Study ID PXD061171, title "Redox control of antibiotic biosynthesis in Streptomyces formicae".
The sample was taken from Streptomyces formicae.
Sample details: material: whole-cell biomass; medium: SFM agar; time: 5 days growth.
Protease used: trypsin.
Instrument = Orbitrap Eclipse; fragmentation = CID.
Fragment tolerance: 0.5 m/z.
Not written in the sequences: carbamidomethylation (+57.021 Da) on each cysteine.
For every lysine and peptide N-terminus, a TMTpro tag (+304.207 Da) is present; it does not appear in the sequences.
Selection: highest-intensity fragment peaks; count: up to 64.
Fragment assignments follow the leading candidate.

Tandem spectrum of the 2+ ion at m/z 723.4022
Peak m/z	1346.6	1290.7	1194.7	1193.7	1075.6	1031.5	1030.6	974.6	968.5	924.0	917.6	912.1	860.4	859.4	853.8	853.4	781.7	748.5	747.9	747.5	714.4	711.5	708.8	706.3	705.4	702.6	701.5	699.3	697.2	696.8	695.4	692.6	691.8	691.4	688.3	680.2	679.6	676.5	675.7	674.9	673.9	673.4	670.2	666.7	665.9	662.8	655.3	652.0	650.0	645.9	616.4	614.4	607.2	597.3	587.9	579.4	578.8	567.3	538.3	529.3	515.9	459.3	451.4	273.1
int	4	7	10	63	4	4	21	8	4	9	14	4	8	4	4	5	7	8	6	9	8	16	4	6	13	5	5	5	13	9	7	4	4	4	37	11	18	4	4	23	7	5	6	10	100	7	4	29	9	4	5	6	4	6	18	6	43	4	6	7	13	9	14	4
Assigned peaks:
529.3  y4
665.9  b9 2+
699.3  y6
714.4  parent-H2O 2+
747.5  b4
860.4  b5
917.6  b6
1030.6  b7
1031.5  b7 isotope
1193.7  b8
1194.7  b8 isotope
First choice: AIEEIGLYHP, probability 99%
Formula: C61[13C]7H105N13[15N]2O19
Bonds covered: 6 of 9
Protein: Small ribosomal subunit protein bS16 (rpsP, A0A291QH74)
Location: 33-42
Measured neutral mass: 1444.790 Da
Cleavage: one end was not made by the enzyme
Residues the ladder does not order: A1-E4